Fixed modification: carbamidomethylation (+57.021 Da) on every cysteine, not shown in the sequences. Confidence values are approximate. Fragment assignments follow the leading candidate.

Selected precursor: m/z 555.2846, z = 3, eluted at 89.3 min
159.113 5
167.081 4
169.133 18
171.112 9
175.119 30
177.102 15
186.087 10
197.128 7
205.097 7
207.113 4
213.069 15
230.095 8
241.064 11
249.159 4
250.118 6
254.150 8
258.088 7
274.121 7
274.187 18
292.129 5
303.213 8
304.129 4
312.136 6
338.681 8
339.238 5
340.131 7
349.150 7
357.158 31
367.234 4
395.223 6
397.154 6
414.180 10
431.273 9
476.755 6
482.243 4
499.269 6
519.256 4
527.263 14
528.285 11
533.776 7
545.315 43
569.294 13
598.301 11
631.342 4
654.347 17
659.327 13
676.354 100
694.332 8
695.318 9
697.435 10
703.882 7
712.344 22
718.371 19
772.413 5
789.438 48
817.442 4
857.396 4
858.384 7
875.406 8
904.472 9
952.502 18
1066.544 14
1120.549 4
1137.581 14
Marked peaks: 169.133 (int. PV-CO) | 171.112 (int. GI) | 175.119 (y1) | 186.087 (int. AN) | 197.128 (int. PV) | 230.095 (a2) | 254.150 (int. PVG) | 258.088 (b2) | 303.213 (y2) | 338.681 (y5²⁺) | 349.150 (int. ANY) | 357.158 (b3) | 367.234 (int. PVGI) | 395.223 (y6²⁺) | 414.180 (b4) | 431.273 (y3) | 476.755 (y7²⁺) | 499.269 (a5) | 527.263 (b5) | 528.285 (y4-NH3) | 533.776 (y8²⁺) | 545.315 (y4) | 569.294 (y9²⁺) | 598.301 (b6) | 654.347 (y11²⁺) | 659.327 (y5-NH3) | 676.354 (y5) | 694.332 (b7-H2O) | 695.318 (b7-NH3) | 703.882 (y12²⁺) | 712.344 (b7) | 772.413 (y6-NH3) | 789.438 (y6) | 857.396 (b8-H2O) | 858.384 (b8-NH3) | 875.406 (b8) | 952.502 (y7) | 1066.544 (y8) | 1120.549 (y9-NH3) | 1137.581 (y9)
Peptide candidates:
* CPVGIANYLMNQKR 99%
Formula: C71H118N22O20S2 | Calculated mass: 1662.8334 Da | Precursor error: -0.9 ppm | Backbone bonds with an ion: 12 of 13 | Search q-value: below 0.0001 | Species: Ruegeria pomeroyi | Residues the ladder does not order: C1-P2
Another precursor seems to contribute: GFSVSELDVR (2+), giving 205.097 (b2) | 274.187 (y2) | 292.129 (b3) | 631.342 (y5) | 718.371 (y6) | 817.442 (y7) | 904.472 (y8)

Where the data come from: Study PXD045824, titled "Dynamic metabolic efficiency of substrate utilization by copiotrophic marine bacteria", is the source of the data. The study's record names Alteromonas macleodii and Ruegeria pomeroyi DSS-3. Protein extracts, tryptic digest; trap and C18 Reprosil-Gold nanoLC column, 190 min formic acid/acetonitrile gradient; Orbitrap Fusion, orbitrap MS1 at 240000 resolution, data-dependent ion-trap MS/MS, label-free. Sample conditions: strain: DSS-3; material: cells; medium: acetate. Enzyme used for proteolysis: trypsin. Which instrument? Orbitrap Fusion.